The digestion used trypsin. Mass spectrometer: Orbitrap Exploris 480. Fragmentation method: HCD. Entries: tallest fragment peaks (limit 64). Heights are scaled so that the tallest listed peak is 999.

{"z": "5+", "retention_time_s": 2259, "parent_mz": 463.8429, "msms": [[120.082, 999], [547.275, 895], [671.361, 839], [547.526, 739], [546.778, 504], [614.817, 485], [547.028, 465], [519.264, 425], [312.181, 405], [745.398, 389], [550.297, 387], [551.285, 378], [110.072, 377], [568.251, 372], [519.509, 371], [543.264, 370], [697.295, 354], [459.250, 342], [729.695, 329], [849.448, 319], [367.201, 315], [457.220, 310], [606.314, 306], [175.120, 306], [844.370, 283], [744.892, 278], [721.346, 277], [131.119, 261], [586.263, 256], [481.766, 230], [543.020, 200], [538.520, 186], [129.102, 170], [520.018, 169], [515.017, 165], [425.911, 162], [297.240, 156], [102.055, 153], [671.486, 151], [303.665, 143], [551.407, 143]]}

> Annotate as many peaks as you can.
y1 +R 175.120
y2 +H 312.181
y3 +F 459.250
y4 +F 606.314
y4++ 303.665
y5 +D 721.346
y6 +K 849.448
y7++ +L 481.766
y8++ +H 550.297
y8+++ 367.201
y9++ +E 614.817
y10++ +L 671.361
y11++ +F 744.892
int. QDRG 457.220
E immonium 102.055
H immonium 110.072
F immonium 120.082
y11++ M+1 745.398

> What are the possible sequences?
LQDRGQEFLEHLKDFFHR [confident]